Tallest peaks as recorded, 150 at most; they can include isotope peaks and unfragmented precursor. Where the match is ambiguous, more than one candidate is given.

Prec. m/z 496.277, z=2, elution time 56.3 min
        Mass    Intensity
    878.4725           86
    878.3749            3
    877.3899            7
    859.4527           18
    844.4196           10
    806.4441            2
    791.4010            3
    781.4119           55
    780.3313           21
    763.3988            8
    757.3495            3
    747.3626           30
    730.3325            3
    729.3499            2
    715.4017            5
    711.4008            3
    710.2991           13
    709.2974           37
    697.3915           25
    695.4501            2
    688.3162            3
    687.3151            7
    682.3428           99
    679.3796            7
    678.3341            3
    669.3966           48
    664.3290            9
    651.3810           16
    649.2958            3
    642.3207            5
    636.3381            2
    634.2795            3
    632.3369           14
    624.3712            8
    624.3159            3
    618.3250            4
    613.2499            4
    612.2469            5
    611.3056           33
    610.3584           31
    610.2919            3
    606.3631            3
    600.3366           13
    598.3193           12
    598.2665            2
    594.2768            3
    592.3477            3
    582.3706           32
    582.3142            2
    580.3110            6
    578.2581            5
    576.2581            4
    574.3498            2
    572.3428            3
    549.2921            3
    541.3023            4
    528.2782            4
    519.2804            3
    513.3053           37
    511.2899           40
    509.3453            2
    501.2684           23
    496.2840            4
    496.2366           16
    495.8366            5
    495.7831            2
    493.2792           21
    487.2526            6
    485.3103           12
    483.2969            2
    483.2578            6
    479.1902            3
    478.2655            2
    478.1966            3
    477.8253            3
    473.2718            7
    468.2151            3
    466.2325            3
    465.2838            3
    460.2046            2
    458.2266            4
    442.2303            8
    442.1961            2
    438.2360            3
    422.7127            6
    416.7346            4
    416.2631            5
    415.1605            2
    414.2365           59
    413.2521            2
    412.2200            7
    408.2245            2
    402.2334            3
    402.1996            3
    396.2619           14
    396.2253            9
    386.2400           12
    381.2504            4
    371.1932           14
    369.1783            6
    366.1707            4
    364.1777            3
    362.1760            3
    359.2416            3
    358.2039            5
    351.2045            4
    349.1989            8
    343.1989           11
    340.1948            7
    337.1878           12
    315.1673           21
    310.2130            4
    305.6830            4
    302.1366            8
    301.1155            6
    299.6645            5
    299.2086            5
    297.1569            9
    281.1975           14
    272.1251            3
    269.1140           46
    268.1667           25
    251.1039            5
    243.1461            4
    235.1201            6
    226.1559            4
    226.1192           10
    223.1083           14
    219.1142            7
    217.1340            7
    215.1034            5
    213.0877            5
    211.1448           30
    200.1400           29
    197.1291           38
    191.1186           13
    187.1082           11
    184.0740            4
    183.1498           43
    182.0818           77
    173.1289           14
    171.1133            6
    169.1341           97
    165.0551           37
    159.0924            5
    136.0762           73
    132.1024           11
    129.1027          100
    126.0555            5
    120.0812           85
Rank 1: LPVAKDVSY
Confidence in the match: 99%
Next best: none
Chemical formula: C46H74N10O14; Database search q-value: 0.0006; From protein: UTP--glucose-1-phosphate uridylyltransferase (UGP2, Q16851); Position in protein: 202-210; Species: Homo sapiens; Neutral mass: 990.539 Da; Residues the ladder does not order: none
Peak identities: 682.3428 [y(6)+]; 878.4725 [y(8)+]; 182.0818 [y(1)+]; 136.0762 [Y immonium]; 414.2365 [VAKD internal]; 781.4119 [y(7)+]; 269.1140 [y(2)+]; 183.1498 [a(2)+]; 511.2899 [PVAKD internal]; 611.3056 [y(5)+]; 610.3584 [PVAKDV internal]; 211.1448 [b(2)+]; 268.1667 [PVA internal]; 315.1673 [AKD internal]; 396.2619 [PVAK internal]; 343.1989 [KDV internal]; 664.3290 [y(6)-H2O+]; 624.3712 [b(6)+]; 302.1366 [DVS internal]; 763.3988 [y(7)-H2O+]; 251.1039 [y(2)-H2O+]; 299.2086 [VAK internal]; 381.2504 [b(4)+]; 310.2130 [b(3)+]; 594.2768 [y(5)-NH3+]; 606.3631 [b(6)-H2O+]; 509.3453 [b(5)+]

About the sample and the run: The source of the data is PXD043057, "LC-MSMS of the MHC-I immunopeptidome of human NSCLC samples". The sample was prepared from Homo sapiens. The sample: material: lung tumor tissue; clinical group: non-small cell lung carcinoma; extract: MHC class I immunoprecipitation (W6/32), eluted peptides. Proteolytic digestion was not part of the sample preparation. Instrument | orbitrap.